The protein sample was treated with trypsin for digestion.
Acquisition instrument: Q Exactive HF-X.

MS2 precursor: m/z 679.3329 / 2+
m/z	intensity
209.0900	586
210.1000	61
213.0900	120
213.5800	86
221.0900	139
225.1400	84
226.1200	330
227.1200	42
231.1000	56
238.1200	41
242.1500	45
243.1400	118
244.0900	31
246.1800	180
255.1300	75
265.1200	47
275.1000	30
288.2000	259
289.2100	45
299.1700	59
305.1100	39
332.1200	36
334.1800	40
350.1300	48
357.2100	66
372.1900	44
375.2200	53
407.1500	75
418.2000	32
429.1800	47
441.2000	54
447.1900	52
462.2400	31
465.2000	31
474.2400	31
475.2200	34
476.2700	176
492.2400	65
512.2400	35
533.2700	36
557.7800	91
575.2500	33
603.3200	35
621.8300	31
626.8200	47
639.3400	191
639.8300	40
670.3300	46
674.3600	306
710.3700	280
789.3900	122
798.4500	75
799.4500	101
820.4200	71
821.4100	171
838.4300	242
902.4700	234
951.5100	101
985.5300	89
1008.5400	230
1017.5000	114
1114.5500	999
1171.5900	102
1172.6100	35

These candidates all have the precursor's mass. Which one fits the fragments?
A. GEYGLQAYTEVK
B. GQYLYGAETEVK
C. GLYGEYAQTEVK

Choice A, GEYGLQAYTEVK.

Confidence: almost certain, 99%
Fragment ions:
ion	m/z
y6	710.37
y7	838.43
y9	1008.54
y5	639.34
y2	246.18
y4	476.27
y7-NH3	821.41
y10	1171.59
y8	951.51
b4	407.15
y7-H2O	820.42
y3-H2O	357.21
internal GLQ	299.17
y3	375.22
b3	350.13
prec-H2O 2+	670.33
b3-H2O	332.12